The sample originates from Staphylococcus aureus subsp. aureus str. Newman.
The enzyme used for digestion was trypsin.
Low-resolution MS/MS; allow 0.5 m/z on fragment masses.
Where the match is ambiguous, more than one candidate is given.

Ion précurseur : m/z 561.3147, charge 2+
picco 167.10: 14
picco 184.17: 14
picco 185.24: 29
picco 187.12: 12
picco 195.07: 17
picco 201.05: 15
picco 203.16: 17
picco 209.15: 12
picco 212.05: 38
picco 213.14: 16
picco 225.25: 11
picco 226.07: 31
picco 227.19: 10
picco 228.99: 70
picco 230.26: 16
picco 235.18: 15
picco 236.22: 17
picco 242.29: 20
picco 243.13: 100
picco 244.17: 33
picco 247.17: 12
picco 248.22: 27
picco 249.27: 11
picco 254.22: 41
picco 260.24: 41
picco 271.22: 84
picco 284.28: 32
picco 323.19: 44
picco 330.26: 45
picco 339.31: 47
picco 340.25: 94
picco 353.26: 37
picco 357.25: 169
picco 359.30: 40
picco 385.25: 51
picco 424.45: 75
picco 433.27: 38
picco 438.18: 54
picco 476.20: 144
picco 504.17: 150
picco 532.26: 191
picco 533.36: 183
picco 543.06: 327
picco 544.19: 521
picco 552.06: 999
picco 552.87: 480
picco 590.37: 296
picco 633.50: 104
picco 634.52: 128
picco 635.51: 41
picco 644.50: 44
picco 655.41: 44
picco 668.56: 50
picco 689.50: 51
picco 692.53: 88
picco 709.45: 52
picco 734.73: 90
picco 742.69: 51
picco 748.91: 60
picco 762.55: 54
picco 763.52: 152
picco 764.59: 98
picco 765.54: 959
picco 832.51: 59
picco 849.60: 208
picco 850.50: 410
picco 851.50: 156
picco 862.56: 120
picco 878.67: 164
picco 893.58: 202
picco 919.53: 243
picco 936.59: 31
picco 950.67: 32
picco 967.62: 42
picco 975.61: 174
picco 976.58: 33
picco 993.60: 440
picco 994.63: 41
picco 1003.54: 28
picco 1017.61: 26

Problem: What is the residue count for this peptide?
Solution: 10 residues long.

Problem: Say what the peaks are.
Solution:
254.22 → y(2)+ +VK[Label:13C(6)15N(2)]
353.26 → y(3)+ +V
424.45 → y(4)+ +A
668.56 → y(6)+ +LM
765.54 → y(7)+ +P
893.58 → y(8)+ +Q
228.99 → b(2)+ +NN
357.25 → b(3)+ +Q
967.62 → b(9)+
212.05 → b(2)-NH3+
339.31 → b(3)-H2O+
340.25 → b(3)-NH3+
850.50 → b(8)-H2O+
950.67 → b(9)-NH3+
552.06 → p-H2O++

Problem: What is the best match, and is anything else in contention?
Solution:
1. NNQPLMAVVK[Label:13C(6)15N(2)] | 98%

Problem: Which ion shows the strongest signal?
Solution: The peak at m/z 552.06 belongs to p-H2O++, i.e. the whole peptide after loss of water.

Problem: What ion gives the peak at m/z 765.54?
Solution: The m/z 765.54 peak is y(7)+, meaning the last 7 residues (PLMAVVK), charge 1+.

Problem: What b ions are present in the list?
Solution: b2, b3 and b9.